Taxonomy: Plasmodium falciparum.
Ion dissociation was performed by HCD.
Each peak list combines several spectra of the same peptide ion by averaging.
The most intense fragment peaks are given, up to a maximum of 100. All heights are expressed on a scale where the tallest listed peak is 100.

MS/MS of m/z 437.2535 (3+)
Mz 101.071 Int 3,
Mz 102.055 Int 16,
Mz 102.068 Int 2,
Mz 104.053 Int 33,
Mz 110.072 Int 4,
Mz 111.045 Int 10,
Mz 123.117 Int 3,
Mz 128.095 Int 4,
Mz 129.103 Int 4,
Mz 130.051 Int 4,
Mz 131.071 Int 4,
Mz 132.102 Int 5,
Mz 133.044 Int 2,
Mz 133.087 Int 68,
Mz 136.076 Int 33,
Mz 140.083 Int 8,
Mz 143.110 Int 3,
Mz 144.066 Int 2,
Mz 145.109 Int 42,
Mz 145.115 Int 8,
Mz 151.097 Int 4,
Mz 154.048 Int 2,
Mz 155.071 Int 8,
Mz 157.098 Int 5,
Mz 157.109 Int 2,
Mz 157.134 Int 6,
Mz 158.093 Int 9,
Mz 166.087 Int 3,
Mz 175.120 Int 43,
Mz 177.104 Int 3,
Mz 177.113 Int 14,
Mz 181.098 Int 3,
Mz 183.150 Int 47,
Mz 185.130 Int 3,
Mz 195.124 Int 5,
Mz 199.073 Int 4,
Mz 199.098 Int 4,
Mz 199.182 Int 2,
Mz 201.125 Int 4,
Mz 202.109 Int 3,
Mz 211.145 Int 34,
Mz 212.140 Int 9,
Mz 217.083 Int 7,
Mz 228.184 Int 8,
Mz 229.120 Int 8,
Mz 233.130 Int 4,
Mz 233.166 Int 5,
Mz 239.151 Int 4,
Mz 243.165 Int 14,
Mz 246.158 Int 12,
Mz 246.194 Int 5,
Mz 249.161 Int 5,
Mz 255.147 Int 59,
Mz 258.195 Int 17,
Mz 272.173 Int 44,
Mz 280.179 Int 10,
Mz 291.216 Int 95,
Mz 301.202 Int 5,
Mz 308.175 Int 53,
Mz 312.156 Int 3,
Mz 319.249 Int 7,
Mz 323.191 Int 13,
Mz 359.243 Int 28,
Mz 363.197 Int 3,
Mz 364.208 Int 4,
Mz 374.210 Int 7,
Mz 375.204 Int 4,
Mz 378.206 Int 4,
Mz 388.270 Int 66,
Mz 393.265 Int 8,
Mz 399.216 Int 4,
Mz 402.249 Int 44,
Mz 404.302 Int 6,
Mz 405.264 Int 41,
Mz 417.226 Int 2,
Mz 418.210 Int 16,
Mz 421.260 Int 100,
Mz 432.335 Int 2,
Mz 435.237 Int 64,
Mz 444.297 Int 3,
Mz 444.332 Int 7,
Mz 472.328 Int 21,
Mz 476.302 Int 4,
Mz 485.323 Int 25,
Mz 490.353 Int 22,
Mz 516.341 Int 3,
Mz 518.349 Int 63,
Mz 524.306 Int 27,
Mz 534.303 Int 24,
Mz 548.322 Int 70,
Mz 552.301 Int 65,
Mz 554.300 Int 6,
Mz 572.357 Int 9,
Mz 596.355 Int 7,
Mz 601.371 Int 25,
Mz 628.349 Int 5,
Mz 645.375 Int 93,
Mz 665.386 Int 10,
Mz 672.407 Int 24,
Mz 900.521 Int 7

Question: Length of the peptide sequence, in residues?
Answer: The peptide is 9 residues long.

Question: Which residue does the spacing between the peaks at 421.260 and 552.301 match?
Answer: The spacing comes out at 131.041. That corresponds to methionine (M), residue mass 131.040.

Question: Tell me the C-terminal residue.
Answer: The residue is arginine (R).

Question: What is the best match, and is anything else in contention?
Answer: (itraq4)-YLMLPLYPR, probability 0.99

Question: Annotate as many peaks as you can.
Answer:
y1	175.120
y2	272.173
y3	435.237
y4	548.322
y5	645.375
y5++	323.191
b1	308.175
b2	421.260
b3	552.301
b4	665.386
y1-H2O	157.109
y1-NH3	158.093
y2-NH3	255.147
y3-H2O	417.226
y3-NH3	418.210
y5-NH3	628.349
a1	280.179
a2	393.265
a3	524.306
internal LP-CO	183.150
internal LP	211.145
internal PLY	374.210
imm. M	104.053
imm. Y	136.076
intact tag	145.109

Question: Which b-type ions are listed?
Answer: b1, b2, b3 and b4.

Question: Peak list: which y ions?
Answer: y1, y2, y3, y4 and y5.

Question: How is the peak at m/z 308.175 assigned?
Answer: The peak at m/z 308.175 is b1: the first residue (Y), charge 1+.